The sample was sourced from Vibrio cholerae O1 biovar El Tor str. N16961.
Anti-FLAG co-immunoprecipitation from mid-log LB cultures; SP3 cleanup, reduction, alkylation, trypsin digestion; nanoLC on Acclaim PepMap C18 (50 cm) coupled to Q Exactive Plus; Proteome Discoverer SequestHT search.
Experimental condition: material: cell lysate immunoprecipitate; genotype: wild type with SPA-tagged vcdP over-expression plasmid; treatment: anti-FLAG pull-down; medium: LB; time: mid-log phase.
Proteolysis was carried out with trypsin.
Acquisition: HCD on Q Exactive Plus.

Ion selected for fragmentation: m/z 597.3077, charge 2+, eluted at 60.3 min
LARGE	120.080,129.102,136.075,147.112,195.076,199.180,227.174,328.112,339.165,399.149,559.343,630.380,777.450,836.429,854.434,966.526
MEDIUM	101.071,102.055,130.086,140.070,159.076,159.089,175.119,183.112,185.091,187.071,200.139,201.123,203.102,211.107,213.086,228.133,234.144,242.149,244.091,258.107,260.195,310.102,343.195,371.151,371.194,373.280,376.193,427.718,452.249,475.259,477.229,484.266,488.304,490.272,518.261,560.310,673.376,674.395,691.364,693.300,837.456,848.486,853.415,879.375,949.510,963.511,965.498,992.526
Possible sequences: {"ETDAFAADLIK": "99%"}
PTMs: none
Theoretical neutral mass: 1192.5976 Da
Order not shown by the fragments: E1-T2
Fragment annotation:
630.380,y6
777.450,y7
120.080,immonium F
328.112,b3-H2O
399.149,b4-H2O
129.102,y1-H2O
147.112,y1
559.343,y5
963.511,y9
848.486,y8
102.055,a1
203.102,a2
130.086,y1-NH3
260.195,y2
258.107,internal AAD
213.086,b2-H2O
373.280,y3
488.304,y4